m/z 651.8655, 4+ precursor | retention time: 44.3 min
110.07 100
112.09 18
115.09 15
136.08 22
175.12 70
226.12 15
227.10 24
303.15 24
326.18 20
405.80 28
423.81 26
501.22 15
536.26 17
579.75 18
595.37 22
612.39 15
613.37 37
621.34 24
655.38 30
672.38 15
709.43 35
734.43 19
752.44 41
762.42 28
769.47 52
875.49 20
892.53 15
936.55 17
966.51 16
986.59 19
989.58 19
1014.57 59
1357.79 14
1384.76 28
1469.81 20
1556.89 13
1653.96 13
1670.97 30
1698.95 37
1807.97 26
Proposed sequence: YRESIILRPQQISNHPEVIRR - 90%
Calculated mass: 2603.4408 Da | Mass error: -3.0 ppm | Explained intensity: 38% | Bonds covered: 4 of 20 | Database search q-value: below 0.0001 | Species: Corynebacterium glutamicum | Observed mass: 2603.433 Da
Peak assignments:
110.07 100 imm(H)
112.09 18 imm(R-NH3)
115.09 15 ?
136.08 22 imm(Y)
175.12 70 y1
226.12 15 internal PQ
227.10 24 ?
303.15 24 b2-NH3
326.18 20 internal PEV
405.80 28 ?
423.81 26 ?
501.22 15 ?
536.26 17 ?
579.75 18 ?
595.37 22 ?
612.39 15 ?
613.37 37 ?
621.34 24 ?
655.38 30 ?
672.38 15 ?
709.43 35 ?
734.43 19 a6
752.44 41 ?
762.42 28 b6
769.47 52 y6
875.49 20 ?
892.53 15 ?
936.55 17 ?
966.51 16 ?
986.59 19 ?
989.58 19 ?
1014.57 59 ?
1357.79 14 ?
1384.76 28 ?
1469.81 20 ?
1556.89 13 ?
1653.96 13 ?
1670.97 30 ?
1698.95 37 b14
1807.97 26 ?

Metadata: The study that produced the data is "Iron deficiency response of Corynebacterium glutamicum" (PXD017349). The sample under study is from Corynebacterium glutamicum ATCC 13032. Sample conditions: strain: ATCC 13032; genotype: wild type; material: cells; medium: glucose minimal medium; time: late exponential phase; treatment: regular iron; dose: 36 µM iron. Digest: trypsin. Analysis was carried out on TripleTOF 6600.